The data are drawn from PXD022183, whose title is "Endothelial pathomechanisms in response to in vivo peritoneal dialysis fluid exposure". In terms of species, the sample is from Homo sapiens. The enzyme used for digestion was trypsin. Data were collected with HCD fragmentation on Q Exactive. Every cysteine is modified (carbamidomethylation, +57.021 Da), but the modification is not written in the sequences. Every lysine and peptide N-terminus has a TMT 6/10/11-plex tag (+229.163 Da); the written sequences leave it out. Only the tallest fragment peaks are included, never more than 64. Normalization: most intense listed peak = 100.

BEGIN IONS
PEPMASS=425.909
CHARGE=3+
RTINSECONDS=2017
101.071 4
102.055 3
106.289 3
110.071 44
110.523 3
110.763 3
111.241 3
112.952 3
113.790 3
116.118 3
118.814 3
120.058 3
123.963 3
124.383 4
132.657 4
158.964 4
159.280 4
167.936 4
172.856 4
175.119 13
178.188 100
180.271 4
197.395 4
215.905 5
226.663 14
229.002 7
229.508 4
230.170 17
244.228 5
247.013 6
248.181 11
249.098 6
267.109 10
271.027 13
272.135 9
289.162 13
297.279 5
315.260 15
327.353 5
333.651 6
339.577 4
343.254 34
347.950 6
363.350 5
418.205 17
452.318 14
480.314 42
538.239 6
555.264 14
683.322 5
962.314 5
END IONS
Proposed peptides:
* LHLQHENR: 99%
PTMs: only the fixed ones; Formula: C52[13C]4H91N18[15N]O15; Monoisotopic mass: 1274.7047 Da; Intensity explained: 51%; Backbone bonds with an ion: 7 of 7; Neutral mass: 1274.705 Da; Order not fixed by the main ion series: none
Fragment assignments:
175.119  y1
289.162  y2
418.205  y3
555.264  y4
683.322  y5
343.254  b1
480.314  b2
272.135  y2-NH3
538.239  y4-NH3
333.651  y5-NH3 2+
315.260  a1
452.318  a2
249.098  int(HE-H2O)
267.109  int(HE)
101.071  imm Q
102.055  imm E
110.071  imm H
230.170  whole tag